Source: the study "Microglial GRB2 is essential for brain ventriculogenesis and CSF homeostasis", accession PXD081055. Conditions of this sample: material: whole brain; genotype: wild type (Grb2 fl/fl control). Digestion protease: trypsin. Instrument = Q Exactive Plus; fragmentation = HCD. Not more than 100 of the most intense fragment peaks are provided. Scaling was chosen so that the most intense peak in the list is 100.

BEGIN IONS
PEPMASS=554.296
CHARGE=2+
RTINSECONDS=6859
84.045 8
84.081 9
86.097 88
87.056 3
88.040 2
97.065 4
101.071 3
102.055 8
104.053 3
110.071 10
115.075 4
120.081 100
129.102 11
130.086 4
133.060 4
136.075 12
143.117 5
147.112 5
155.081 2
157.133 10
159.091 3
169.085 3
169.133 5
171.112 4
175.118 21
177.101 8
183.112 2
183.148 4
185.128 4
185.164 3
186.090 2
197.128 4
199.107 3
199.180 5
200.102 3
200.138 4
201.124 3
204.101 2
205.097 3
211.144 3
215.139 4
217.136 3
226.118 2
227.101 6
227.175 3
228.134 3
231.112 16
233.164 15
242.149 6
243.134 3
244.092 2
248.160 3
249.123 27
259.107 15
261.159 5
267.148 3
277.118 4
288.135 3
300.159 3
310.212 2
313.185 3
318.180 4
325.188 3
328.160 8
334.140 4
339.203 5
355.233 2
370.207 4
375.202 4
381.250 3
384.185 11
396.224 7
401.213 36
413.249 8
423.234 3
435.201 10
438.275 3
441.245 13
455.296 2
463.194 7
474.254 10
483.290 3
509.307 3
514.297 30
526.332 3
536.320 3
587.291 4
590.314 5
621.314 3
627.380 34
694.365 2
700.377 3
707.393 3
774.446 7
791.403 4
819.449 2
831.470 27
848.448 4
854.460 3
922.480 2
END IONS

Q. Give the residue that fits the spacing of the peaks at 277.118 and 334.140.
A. Peak-to-peak difference 57.022; matches glycine (G), residue mass 57.021.

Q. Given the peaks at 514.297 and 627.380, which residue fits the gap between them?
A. Gap 113.083: leucine or isoleucine (L/I), residue mass 113.084.

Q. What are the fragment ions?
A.
- 175.118: y1
- 401.213: y3
- 514.297: y4
- 627.380: y5
- 774.446: y6
- 831.470: y7
- 277.118: b2
- 334.140: b3
- 384.185: y3-17
- 259.107: b2-18
- 463.194: b4-18
- 102.055: a1
- 249.123: a2
- 177.101: int FG-28
- 183.148: int IP-28
- 199.107: int PE-28
- 199.180: int II-28
- 205.097: int FG
- 211.144: int IP
- 227.101: int PE
- 227.175: int II
- 233.164: int FI-28
- 261.159: int FI
- 318.180: int GFI
- 84.045: E-18 immonium
- 86.097: L/I immonium
- 120.081: F immonium

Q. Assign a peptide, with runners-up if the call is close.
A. EFGFIIPER [99%]

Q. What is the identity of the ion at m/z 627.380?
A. mz=627.380; ion=y5; description=the last 5 residues (IIPER), charge 1+

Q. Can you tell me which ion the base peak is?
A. mz=120.081; ion=F immonium; description=the immonium ion of phenylalanine

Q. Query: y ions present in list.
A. y1, y3, y4, y5, y6 and y7.